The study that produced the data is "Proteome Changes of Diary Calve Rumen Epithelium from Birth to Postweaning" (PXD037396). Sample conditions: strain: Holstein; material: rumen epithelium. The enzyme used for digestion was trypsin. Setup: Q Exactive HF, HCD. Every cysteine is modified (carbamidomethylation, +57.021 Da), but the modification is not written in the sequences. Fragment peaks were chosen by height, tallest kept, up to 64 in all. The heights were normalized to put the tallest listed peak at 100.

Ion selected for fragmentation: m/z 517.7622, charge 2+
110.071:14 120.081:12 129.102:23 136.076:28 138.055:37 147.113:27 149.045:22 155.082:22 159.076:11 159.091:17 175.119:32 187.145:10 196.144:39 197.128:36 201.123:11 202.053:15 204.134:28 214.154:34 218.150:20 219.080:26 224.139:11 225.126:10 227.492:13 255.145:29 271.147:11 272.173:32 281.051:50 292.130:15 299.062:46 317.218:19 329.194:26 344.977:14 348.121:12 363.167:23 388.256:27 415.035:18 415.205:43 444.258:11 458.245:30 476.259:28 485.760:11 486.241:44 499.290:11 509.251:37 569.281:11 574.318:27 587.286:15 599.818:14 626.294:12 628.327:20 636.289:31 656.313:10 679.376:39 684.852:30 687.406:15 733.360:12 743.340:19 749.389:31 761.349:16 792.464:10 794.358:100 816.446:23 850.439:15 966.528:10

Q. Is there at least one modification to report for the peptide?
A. Yes, it has oxidation on M2.

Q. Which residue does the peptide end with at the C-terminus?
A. Lysine, symbol K.

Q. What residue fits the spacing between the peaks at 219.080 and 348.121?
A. With a residue mass of 129.043, glutamate (E) matches the gap of 129.041.

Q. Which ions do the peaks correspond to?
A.
m/z 129.102: y1-H2O+
m/z 147.113: y1+
m/z 155.082: b2-CH4SO+
m/z 204.134: y2+
m/z 219.080: b2+
m/z 317.218: y3+
m/z 348.121: b3+
m/z 388.256: y4+
m/z 509.251: precursor-NH3++
m/z 574.318: y6+
m/z 687.406: y7+
m/z 816.446: y8+

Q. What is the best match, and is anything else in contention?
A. AM[Oxidation]EIADALGK
How sure: 99%

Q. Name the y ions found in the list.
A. y1, y2, y3, y4, y6, y7 and y8.

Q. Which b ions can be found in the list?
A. b2 and b3.

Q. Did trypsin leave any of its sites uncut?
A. No site was missed.

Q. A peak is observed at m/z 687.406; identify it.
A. m/z 687.406 = y7+; the last 7 residues (IADALGK), charge 1+.